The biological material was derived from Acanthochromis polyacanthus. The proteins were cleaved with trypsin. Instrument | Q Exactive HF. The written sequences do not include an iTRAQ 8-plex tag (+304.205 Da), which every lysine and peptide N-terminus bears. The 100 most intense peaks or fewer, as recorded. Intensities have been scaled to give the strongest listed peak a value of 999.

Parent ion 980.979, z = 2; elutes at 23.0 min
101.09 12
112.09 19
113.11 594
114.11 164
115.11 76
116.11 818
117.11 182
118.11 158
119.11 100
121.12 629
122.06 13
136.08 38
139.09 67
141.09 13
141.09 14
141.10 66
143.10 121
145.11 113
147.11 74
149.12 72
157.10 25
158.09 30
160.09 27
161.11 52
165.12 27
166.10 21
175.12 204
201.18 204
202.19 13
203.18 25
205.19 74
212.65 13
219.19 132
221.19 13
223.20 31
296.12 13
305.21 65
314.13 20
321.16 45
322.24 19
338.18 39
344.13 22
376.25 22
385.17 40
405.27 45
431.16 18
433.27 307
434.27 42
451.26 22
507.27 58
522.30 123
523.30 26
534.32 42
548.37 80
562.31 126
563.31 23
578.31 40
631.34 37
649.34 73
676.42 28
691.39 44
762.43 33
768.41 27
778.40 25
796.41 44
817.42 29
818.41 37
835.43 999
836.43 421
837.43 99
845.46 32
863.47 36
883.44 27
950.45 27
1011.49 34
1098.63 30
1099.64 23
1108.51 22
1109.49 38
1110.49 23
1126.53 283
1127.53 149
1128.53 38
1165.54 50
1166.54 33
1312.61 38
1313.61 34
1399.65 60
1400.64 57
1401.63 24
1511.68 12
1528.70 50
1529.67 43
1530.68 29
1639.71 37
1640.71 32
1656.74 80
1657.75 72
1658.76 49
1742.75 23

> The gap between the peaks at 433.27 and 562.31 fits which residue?
Delta = 129.04; match: glutamate (E) (residue mass 129.04).

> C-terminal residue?
Residue: arginine (R).

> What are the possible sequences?
1. QESFSQDPSEALYR: 99%

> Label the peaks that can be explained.
imm(R-NH3) 112.09; tag reporter 113.11; tag reporter 114.11; tag reporter 115.11; tag reporter 116.11; tag reporter 117.11; tag reporter 118.11; tag reporter 119.11; tag reporter 121.12; imm(Y) 136.08; y1-NH3 158.09; y1 175.12; internal-PSE-H2O 296.12; cleaved tag 305.21; internal-PSE 314.13; y2-NH3 321.16; y2 338.18; internal-PSEA 385.17; a1 405.27; b1 433.27; b1 isotope 434.27; y3 451.26; y4 522.30; y4 isotope 523.30; a2 534.32; b2 562.31; b2 isotope 563.31; b3-H2O 631.34; b3 649.34; b4-H2O 778.40; b4 796.41; y7-H2O 817.42; y7-NH3 818.41; y7 835.43; y7 isotope 836.43; y7 2nd isotope 837.43; b5 883.44; y8 950.45; b6 1011.49; b7-H2O 1108.51; b7-NH3 1109.49; b7-NH3 isotope 1110.49; b7 1126.53; b7 isotope 1127.53; b7 2nd isotope 1128.53; y10 1165.54; y10 isotope 1166.54; y11 1312.61; y11 isotope 1313.61; y12 1399.65; y13-NH3 1511.68; y13 1528.70

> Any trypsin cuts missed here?
It has none.

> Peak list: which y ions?
y1, y2, y3, y4, y7, y8, y10, y11, y12 and y13.

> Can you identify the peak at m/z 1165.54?
Identity of m/z 1165.54: y10 - the last 10 residues (SQDPSEALYR), charge 1+.

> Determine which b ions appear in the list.
b1, b2, b3, b4, b5, b6 and b7.